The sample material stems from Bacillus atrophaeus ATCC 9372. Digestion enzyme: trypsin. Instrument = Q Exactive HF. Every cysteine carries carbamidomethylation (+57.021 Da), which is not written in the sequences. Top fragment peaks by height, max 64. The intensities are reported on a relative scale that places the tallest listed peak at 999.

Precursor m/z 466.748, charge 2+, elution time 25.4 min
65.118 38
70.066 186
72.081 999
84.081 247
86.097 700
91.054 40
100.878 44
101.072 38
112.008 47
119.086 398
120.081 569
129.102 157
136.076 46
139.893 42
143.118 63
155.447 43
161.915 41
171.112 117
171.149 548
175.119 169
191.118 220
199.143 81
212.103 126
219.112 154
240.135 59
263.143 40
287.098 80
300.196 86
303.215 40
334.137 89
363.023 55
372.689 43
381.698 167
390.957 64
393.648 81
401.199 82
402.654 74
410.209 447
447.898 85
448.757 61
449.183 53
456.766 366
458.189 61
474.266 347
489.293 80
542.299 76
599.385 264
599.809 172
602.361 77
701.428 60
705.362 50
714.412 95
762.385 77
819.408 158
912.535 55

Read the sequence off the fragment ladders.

Precursor m/z 466.748, charge 2+, neutral mass 931.481 Da.

For the y series, read from the C-terminus and start from water plus a proton (19.018):
y1 175.119: +156.101 = R
y2 303.215: +128.096 = K
y3 489.293: +186.078 = W
y5 705.362: +216.069 = a gap that fits D + T, or E + S (order open)
y6 762.385: +57.023 = G
y7 819.408: +57.023 = G
Delta (MH+ - last y): 113.08 = L/I

The steps fix LGG<216.069>WKR, where a mass stands for residues that they leave open. I and L are not distinguished.

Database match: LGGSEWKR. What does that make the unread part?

- SE: calculated 216.075, observed 216.069
Its calculated mass is 931.488 Da, and the precursor gives 931.481.

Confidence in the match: 0.90
Peak identities:
| m/z | ion |
|---|---|
| 175.119 | y1 |
| 303.215 | y2 |
| 489.293 | y3 |
| 705.362 | y5 |
| 762.385 | y6 |
| 381.698 | y6²⁺ |
| 819.408 | y7 |
| 410.209 | y7²⁺ |
| 171.112 | b2 |
| 372.689 | y6-H2O²⁺ |
| 401.199 | y7-H2O²⁺ |
| 143.118 | a2 |
| 84.081 | imm. K-NH3 |
| 86.097 | imm. L/I |